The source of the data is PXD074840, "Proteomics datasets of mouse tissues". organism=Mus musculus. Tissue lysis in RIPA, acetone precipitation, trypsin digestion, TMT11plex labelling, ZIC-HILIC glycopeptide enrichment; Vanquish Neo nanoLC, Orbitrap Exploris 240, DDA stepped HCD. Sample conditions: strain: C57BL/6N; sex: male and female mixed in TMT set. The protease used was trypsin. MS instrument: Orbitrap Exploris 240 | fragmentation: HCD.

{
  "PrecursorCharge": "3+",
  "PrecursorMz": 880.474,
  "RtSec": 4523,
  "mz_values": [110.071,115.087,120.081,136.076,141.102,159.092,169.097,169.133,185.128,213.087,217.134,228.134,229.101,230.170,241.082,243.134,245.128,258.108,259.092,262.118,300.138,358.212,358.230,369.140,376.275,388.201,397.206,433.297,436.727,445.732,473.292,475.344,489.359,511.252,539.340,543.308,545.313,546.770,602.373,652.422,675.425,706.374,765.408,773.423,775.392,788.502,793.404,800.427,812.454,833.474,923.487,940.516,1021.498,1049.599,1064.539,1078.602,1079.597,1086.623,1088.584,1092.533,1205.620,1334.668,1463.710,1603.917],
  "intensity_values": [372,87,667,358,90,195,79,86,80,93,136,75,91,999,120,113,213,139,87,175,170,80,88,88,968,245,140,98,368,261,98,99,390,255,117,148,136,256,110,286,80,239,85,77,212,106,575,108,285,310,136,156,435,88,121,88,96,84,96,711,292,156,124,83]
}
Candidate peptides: {"FNVDK[TMT6plex]PFIFNTFQC[Carbamidomethyl]YLK[TMT6plex]": "90%"}
Monoisotopic mass: 2638.4023 Da | Intensity explained: 36% | Backbone bonds with an ion: 7 of 16 | From protein: Proline dehydrogenase 1, mitochondrial (Prodh, Q9WU79) | Taxon: Mus musculus | Residues whose order the peaks leave open: F1-N2, V3-K5, P6-F12
Matched peaks: 230.170: cleaved tag | 376.275: y_1 | 120.081: imm(F) | 489.359: y_2 | 136.076: imm(Y) | 833.474: b_5 | 652.422: y_3 | 812.454: y_4 | 262.118: b_2 | 940.516: y_5 | 923.487: y_5-NH3 | 358.212: internal PFI